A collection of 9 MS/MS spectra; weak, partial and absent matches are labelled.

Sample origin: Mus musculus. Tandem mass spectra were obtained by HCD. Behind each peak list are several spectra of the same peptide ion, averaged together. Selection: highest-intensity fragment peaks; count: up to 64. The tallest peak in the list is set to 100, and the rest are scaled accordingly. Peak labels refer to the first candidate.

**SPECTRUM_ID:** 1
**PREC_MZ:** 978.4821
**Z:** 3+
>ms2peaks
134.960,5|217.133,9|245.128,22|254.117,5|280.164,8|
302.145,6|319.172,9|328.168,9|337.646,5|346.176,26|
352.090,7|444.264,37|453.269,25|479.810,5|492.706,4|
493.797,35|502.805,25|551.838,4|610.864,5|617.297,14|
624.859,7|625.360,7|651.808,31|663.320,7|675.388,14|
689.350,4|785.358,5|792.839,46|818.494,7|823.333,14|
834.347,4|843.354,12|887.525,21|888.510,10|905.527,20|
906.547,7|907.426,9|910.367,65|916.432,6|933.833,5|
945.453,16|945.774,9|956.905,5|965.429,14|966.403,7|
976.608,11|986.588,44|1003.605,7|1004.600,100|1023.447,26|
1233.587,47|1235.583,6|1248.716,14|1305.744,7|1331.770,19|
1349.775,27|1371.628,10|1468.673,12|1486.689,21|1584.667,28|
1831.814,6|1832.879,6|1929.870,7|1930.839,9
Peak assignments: 245.128 y2-NH3 | 302.145 y3-NH3 | 319.172 y3 | 328.168 internal PFT-H2O | 346.176 internal PFT | 352.090 internal PSS[+79.9663] | 444.264 b7-H2O(2+) | 453.269 b7(2+) | 493.797 b8-H2O(2+) | 502.805 b8(2+) | 617.297 y11(2+) | 624.859 b10(2+) | 625.360 b10(2+) isotope | 651.808 y12-H3PO4(2+) | 675.388 b11(2+) | 792.839 y14(2+) | 818.494 b6 | 823.333 y7 | 834.347 y15-H2O(2+) | 843.354 y15(2+) | 887.525 b7-H2O | 888.510 b7-NH3 | 905.527 b7 | 910.367 y8 | 916.432 y17-H3PO4(2+) | 956.905 y17-NH3(2+) | 965.429 y17(2+) | 976.608 a8 | 986.588 b8-H2O | 1004.600 b8 | 1023.447 y9 | 1233.587 y11 | 1248.716 b10 | 1331.770 b11-H2O | 1349.775 b11 | 1371.628 b24-NH3(2+) | 1486.689 y14-H3PO4 | 1584.667 y14 | 1929.870 y17
Best candidate: [+144.1021]-K[+144.1021]GVSASSVPFTPSS[+79.9663]PLLSC[+57.0215]SQEGSR
Assignment confidence: good, 95%
Cleavages seen: 10 of 24

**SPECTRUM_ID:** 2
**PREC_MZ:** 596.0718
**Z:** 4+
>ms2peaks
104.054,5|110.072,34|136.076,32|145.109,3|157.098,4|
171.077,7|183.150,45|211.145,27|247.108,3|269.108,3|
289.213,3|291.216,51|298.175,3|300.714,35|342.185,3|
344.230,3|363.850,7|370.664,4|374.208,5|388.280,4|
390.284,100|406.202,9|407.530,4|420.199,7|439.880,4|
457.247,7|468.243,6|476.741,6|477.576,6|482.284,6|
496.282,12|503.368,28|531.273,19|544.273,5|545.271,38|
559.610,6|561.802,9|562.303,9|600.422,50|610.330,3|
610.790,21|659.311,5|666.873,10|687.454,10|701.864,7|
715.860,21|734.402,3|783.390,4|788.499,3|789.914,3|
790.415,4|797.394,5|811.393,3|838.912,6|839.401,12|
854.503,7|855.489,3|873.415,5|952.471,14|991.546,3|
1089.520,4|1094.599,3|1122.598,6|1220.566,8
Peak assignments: 104.054 imm M | 110.072 imm H | 136.076 imm Y | 145.109 tag ion | 157.098 internal GV | 183.150 internal PL-CO | 211.145 internal PL | 269.108 internal HM | 291.216 y1 | 298.175 internal SPI | 300.714 y4(2+) | 342.185 internal MPL | 344.230 y5(2+) | 363.850 b8(3+) | 370.664 b5(2+) | 374.208 internal PLY | 390.284 y2 | 407.530 b9(3+) | 420.199 b6(2+) | 439.880 b10(3+) | 476.741 b7(2+) | 477.576 b11(3+) | 496.282 b8-H3PO4(2+) | 503.368 y3 | 545.271 b8(2+) | 561.802 b9-H3PO4(2+) | 562.303 b9-H3PO4(2+) isotope | 600.422 y4 | 610.330 b10-H3PO4(2+) | 610.790 b9(2+) | 666.873 b11-H3PO4(2+) | 687.454 y5 | 715.860 b11(2+) | 788.499 y6 | 797.394 b12(2+) | 838.912 b13-H2O(2+) | 839.401 b13-H2O(2+) isotope | 854.503 b7-H3PO4 | 952.471 b7 | 1122.598 b9-H3PO4 | 1220.566 b9
Best candidate: [+144.1021]-RSS[+79.9663]QGVLHMPLYTSPIVK[+144.1021]
Assignment confidence: tentative, 55%
Could also be: [+144.1021]-RS[+79.9663]SQGVLHMPLYTSPIVK[+144.1021] - tentative, 40%

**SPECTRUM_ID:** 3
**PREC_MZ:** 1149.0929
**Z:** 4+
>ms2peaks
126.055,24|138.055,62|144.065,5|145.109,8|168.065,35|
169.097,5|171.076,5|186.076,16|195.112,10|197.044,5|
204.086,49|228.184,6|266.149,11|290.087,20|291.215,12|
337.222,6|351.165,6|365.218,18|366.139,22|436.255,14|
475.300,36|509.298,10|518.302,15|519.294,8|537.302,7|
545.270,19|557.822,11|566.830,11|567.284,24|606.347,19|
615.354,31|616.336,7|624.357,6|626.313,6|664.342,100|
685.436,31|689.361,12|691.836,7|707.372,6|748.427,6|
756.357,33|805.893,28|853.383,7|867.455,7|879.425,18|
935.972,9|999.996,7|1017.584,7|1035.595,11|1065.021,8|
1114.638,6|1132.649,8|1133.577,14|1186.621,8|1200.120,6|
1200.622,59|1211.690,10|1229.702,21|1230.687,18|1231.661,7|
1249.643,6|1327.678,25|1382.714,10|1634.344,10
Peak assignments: 145.109 tag ion | 169.097 internal PA | 195.112 internal PP | 266.149 internal PPA | 291.215 y1 | 365.218 internal PPAV | 436.255 internal PPAVA | 475.300 y3 | 518.302 y9-H3PO4(2+) | 537.302 internal PPAVAT | 566.830 y10-H3PO4(2+) | 567.284 y9(2+) | 615.354 y11-H3PO4(2+) | 626.313 b10(2+) | 664.342 y11(2+) | 685.436 y5 | 691.836 b11(2+) | 748.427 b5 | 756.357 b12(2+) | 805.893 b13(2+) | 879.425 b14(2+) | 935.972 b15(2+) | 999.996 b16(2+) | 1035.595 y9-H3PO4 | 1132.649 y10-H3PO4 | 1133.577 y9 | 1186.621 b31(3+) | 1200.622 b18(2+) | 1229.702 y11-H3PO4 | 1230.687 y11-H3PO4 isotope | 1327.678 y11
Best candidate: [+144.1021]-RQAFTPSSTMMEVFLQEK[+144.1021]PPAVATSTAAPPPPSS[+79.9663]PLPSK[+144.1021]
Assignment confidence: fair, 75%
Could also be: [+144.1021]-RQAFTPSSTMMEVFLQEK[+144.1021]PPAVATSTAAPPPPS[+79.9663]SPLPSK[+144.1021] - speculative, 15%

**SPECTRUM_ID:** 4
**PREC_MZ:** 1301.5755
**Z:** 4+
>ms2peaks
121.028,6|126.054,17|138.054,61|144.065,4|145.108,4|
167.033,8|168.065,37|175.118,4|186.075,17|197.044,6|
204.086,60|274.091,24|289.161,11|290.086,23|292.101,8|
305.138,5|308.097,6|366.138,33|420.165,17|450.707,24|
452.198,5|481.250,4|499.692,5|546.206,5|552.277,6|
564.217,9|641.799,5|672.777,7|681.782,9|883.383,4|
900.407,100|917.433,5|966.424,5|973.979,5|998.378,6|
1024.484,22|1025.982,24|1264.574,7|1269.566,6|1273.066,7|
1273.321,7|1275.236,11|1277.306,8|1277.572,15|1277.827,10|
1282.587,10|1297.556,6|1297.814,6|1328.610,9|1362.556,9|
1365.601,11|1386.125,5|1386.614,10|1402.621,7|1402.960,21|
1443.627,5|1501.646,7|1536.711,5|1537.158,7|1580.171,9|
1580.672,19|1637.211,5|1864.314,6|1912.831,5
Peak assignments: 145.108 tag ion | 175.118 y1 | 289.161 y2 | 305.138 b1 | 420.165 b2 | 450.707 b7-H3PO4(2+) | 499.692 b7(2+) | 546.206 b4-H2O | 552.277 internal PPATAN | 564.217 b4 | 641.799 b11-H3PO4(2+) | 681.782 b11-H2O(2+) | 900.407 b7-H3PO4 | 917.433 b17-H3PO4(2+) | 966.424 b17(2+) | 973.979 b18-H3PO4(2+) | 998.378 b7 | 1024.484 y8 | 1025.982 y16(2+) | 1275.236 y33(3+) | 1282.587 b11-H3PO4 | 1328.610 y21(2+) | 1362.556 b11-H2O | 1365.601 y11 | 1386.125 y22(2+) | 1386.614 y22(2+) isotope | 1402.621 y37(3+) | 1402.960 y37(3+) isotope | 1443.627 y23(2+) | 1580.171 y26(2+) | 1580.672 y26(2+) isotope
Best candidate: [+144.1021]-C[+57.0215]DGSPRT[+79.9663]PPSTPPATANLSADDDFQNTDLRTWEPEDVC[+57.0215]SFLENR
Assignment confidence: fair, 70%
Could also be: [+144.1021]-C[+57.0215]DGS[+79.9663]PRTPPSTPPATANLSADDDFQNTDLRTWEPEDVC[+57.0215]SFLENR - speculative, 20%

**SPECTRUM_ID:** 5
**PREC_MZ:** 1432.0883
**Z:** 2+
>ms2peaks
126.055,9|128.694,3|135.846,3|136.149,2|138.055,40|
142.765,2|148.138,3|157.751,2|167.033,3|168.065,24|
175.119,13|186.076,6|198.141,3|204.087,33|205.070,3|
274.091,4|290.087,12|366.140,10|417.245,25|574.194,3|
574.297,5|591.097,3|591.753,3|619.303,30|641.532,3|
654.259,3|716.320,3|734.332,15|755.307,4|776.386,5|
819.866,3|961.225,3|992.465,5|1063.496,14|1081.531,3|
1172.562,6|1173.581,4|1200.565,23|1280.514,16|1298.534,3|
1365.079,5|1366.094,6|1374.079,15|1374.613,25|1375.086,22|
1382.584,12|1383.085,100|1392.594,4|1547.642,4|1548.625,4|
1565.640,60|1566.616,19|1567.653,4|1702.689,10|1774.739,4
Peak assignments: 175.119 y1 | 417.245 y3 | 574.297 b5-H3PO4 | 619.303 y5 | 654.259 b5-H2O | 716.320 y6-H2O | 734.332 y6 | 755.307 b6-H2O | 776.386 b7-H3PO4 | 992.465 b9-H3PO4 | 1063.496 b10-H3PO4 | 1200.565 b11-H3PO4 | 1280.514 y11 | 1298.534 b11 | 1383.085 prec-H3PO4(2+) | 1547.642 y14-H2O | 1548.625 y14-NH3 | 1565.640 y14 | 1702.689 y15
Best candidate: [+144.1021]-SS[+79.9663]SSVTTSEAHPSTPC[+57.0215]SSDDSDLER
Assignment confidence: speculative, 30%
Could also be: [+144.1021]-SSS[+79.9663]SVTTSEAHPSTPC[+57.0215]SSDDSDLER - speculative, 30%; [+144.1021]-S[+79.9663]SSSVTTSEAHPSTPC[+57.0215]SSDDSDLER - speculative, 25%; [+144.1021]-SSSS[+79.9663]VTTSEAHPSTPC[+57.0215]SSDDSDLER - speculative, 5%

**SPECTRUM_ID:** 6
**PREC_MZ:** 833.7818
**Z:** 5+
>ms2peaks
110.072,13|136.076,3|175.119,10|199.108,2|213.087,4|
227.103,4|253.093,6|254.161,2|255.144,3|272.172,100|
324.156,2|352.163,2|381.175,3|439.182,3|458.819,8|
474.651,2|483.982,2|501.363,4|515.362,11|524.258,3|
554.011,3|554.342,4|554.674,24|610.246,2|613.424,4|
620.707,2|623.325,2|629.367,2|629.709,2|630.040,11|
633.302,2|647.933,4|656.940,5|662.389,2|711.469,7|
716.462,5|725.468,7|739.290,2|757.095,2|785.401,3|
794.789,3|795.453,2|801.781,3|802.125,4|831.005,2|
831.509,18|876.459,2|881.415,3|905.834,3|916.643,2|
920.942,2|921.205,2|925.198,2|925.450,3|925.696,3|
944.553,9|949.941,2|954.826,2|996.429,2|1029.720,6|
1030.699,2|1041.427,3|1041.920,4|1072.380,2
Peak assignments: 110.072 imm H | 136.076 imm Y | 175.119 y1 | 199.108 internal PE-CO | 213.087 internal PD | 227.103 internal PE | 253.093 internal HD | 254.161 y2-H2O | 255.144 y2-NH3 | 272.172 y2 | 324.156 internal PEP | 352.163 internal VHD | 439.182 internal PDPE | 458.819 b4(2+) | 483.982 b9(3+) | 515.362 b5(2+) | 524.258 y4 | 554.674 b11(3+) | 613.424 b7(2+) | 623.325 y5 | 630.040 b13(3+) | 633.302 internal PVSHPD | 647.933 b8-H2O(2+) | 656.940 b8(2+) | 662.389 b14(3+) | 716.462 b9-H2O(2+) | 725.468 b9(2+) | 831.509 b11(2+) | 881.415 y7 | 916.643 b4 | 944.553 b13(2+) | 996.429 y8 | 1029.720 b5
Best candidate: [+144.1021]-K[+144.1021]K[+144.1021]VQIPVSHPDPEPVS[+79.9663]DNEDDS[+79.9663]YDEEVHDPR
Assignment confidence: tentative, 60%
Could also be: [+144.1021]-K[+144.1021]K[+144.1021]VQIPVSHPDPEPVS[+79.9663]DNEDDSY[+79.9663]DEEVHDPR - speculative, 15%; [+144.1021]-K[+144.1021]K[+144.1021]VQIPVSHPDPEPVSDNEDDS[+79.9663]Y[+79.9663]DEEVHDPR - speculative, 10%

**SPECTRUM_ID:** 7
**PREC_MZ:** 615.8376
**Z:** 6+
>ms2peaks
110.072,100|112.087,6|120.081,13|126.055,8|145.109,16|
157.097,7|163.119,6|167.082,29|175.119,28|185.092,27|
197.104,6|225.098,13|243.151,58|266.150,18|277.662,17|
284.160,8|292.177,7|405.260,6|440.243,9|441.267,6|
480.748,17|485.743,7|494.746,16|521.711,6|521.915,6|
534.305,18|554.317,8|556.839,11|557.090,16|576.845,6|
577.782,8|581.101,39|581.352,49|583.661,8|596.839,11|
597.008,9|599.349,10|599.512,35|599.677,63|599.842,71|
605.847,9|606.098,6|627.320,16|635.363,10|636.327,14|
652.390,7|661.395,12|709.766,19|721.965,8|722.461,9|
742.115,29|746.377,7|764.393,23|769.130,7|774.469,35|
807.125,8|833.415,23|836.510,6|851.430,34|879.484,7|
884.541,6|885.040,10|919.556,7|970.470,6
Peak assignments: 110.072 imm H | 112.087 imm R-NH3 | 120.081 imm F | 145.109 tag ion | 157.097 internal PS-CO | 167.082 internal PS-H2O | 175.119 y1 | 185.092 internal PS | 197.104 internal SH-CO | 225.098 internal SH | 243.151 y4(2+) | 266.150 internal PSV-H2O | 277.662 y5-H3PO4(2+) | 284.160 internal PSV | 292.177 b1 | 405.260 b2 | 440.243 y8-H3PO4(2+) | 485.743 b7-H2O(2+) | 494.746 b7(2+) | 534.305 b3 | 554.317 y5-H3PO4 | 577.782 b9-H2O(2+) | 599.512 prec-H3PO4(6+) | 599.677 prec-H3PO4(6+) isotope | 599.842 prec-H3PO4(6+) 2nd isotope | 627.320 b10-H2O(2+) | 636.327 b10(2+) | 661.395 y11-H3PO4(2+) | 746.377 b5-H2O | 764.393 b5 | 807.125 y19(3+) | 833.415 b6-H2O | 851.430 b6 | 879.484 y8-H3PO4 | 970.470 b7-H2O
Best candidate: [+144.1021]-FLETESHPSVPPPK[+144.1021]LSVHGLK[+144.1021]PLDS[+79.9663]PGRR
Assignment confidence: good, 90%
Cleavages seen: 9 of 28

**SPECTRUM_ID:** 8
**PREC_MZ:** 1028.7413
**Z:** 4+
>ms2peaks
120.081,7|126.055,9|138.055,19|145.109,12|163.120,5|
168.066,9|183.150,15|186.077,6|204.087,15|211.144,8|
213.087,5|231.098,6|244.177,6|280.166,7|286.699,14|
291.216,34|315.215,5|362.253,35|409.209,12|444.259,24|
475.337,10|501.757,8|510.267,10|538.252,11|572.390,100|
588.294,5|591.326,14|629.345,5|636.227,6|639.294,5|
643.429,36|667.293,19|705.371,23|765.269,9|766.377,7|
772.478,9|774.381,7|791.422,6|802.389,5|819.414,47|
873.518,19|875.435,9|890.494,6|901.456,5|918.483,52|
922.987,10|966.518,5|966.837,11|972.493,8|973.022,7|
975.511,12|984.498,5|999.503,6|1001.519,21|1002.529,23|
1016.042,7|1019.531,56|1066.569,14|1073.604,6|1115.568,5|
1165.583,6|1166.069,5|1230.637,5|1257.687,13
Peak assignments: 120.081 imm F | 145.109 tag ion | 183.150 internal PL-CO | 211.144 internal PL | 213.087 internal ET-H2O | 231.098 internal ET | 244.177 b1 | 286.699 y4(2+) | 291.216 y1 | 315.215 b2 | 362.253 y2 | 444.259 b3 | 475.337 y3 | 572.390 y4 | 591.326 b4 | 629.345 y11(2+) | 636.227 internal PLS[+79.9663]EE | 643.429 y5 | 705.371 b5 | 765.269 internal PLS[+79.9663]EEE | 791.422 a6 | 802.389 b6-NH3 | 819.414 b6 | 873.518 y7 | 890.494 a7 | 901.456 b7-NH3 | 918.483 b7 | 922.987 y15-H3PO4(2+) | 1001.519 b8-H2O | 1002.529 b8-H2O isotope | 1016.042 y17-H3PO4(2+) | 1019.531 b8 | 1066.569 y18-H3PO4(2+) | 1073.604 y9 | 1257.687 y11
Best candidate: [+144.1021]-VAEFNNVTPLS[+79.9663]EEEVTSVK[+144.1021]DMS[+79.9663]PSAETEAPLAK[+144.1021]
Assignment confidence: fair, 75%
Could also be: [+144.1021]-VAEFNNVTPLSEEEVT[+79.9663]SVK[+144.1021]DMS[+79.9663]PSAETEAPLAK[+144.1021] - speculative, 5%; [+144.1021]-VAEFNNVTPLSEEEVTS[+79.9663]VK[+144.1021]DMS[+79.9663]PSAETEAPLAK[+144.1021] - speculative, 5%; [+144.1021]-VAEFNNVTPLS[+79.9663]EEEVTS[+79.9663]VK[+144.1021]DMSPSAETEAPLAK[+144.1021] - speculative, 5%

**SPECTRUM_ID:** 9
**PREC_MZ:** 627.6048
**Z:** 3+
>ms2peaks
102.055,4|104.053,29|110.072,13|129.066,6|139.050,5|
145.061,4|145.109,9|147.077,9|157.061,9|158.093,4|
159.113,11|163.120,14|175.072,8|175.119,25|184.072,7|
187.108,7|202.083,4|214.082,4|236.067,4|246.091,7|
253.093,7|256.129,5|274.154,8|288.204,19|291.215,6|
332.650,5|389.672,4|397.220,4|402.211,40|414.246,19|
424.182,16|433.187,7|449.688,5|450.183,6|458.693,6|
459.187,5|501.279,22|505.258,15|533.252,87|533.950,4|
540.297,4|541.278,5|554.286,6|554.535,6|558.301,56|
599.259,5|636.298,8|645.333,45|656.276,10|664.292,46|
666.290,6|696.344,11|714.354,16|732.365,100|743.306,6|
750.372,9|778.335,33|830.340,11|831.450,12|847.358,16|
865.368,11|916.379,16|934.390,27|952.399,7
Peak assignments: 102.055 imm E | 104.053 imm M | 145.061 internal SG | 145.109 tag ion | 147.077 internal SS-CO | 157.061 internal SS-H2O | 158.093 y1-NH3 | 159.113 internal SV-CO | 175.072 internal SS | 175.119 y1 | 184.072 internal NS-H2O | 187.108 internal SV | 202.083 internal NS | 246.091 internal MN | 274.154 b1 | 288.204 y2 | 402.211 b2 | 414.246 y4-H3PO4 | 501.279 y5-H3PO4 | 505.258 a3 | 533.252 b3 | 558.301 y6-H3PO4 | 599.259 y5 | 636.298 a4 | 645.333 y7-H3PO4 | 656.276 y6 | 664.292 b4 | 732.365 y8-H3PO4 | 743.306 y7 | 778.335 b5 | 830.340 y8 | 847.358 b6-H2O | 865.368 b6 | 934.390 b7-H2O | 952.399 b7
Best candidate: [+144.1021]-EQMMNSSVSSGSGS[+79.9663]LR
Assignment confidence: good, 95%
Cleavages seen: 13 of 15